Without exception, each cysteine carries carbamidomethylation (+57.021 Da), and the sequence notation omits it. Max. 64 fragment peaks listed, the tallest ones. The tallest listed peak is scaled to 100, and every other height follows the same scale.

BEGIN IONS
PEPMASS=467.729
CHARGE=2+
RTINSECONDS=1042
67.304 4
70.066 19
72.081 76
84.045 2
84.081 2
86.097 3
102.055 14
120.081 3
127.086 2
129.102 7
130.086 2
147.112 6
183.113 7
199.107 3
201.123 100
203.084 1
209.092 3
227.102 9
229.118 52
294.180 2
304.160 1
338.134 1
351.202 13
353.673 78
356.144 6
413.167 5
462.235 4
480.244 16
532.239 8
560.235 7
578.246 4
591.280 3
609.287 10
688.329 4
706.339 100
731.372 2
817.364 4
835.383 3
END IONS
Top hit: VEPEEGFK (confidence 99%)
Modified residues: none | Chemical formula: C42H63N9O15 | Monoisotopic mass: 933.4444 Da | Cleavages seen: 7 of 7 | Protein match: Uncharacterized protein (NEZAVI_LOCUS6971, A0A9P0H836) | Protein positions: 80-87 | Observed mass: 933.443 Da
Fragment ions: 70.066 [imm P]; 72.081 [imm V]; 84.045 [imm E-H2O]; 84.081 [imm K-NH3]; 102.055 [imm E]; 120.081 [imm F]; 129.102 [y1-H2O]; 130.086 [y1-NH3]; 147.112 [y1]; 199.107 [int EP-CO]; 201.123 [a2]; 209.092 [int EP-H2O]; 227.102 [int EP]; 229.118 [b2]; 294.180 [y2]; 338.134 [int EPE-H2O]; 351.202 [y3]; 353.673 [y6++]; 356.144 [int EPE]; 413.167 [int PEEG]; 462.235 [y4-H2O]; 480.244 [y4]; 560.235 [int PEEGF]; 591.280 [y5-H2O]; 609.287 [y5]; 688.329 [y6-H2O]; 706.339 [y6]; 817.364 [y7-H2O]; 835.383 [y7]

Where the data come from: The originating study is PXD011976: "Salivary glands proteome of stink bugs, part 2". Species of origin: Nezara viridula. The sample: material: salivary glands; sex and stage: mature female; extract: soluble protein extract, trypsin digest. The digesting enzyme was trypsin. Recorded on Q Exactive Plus.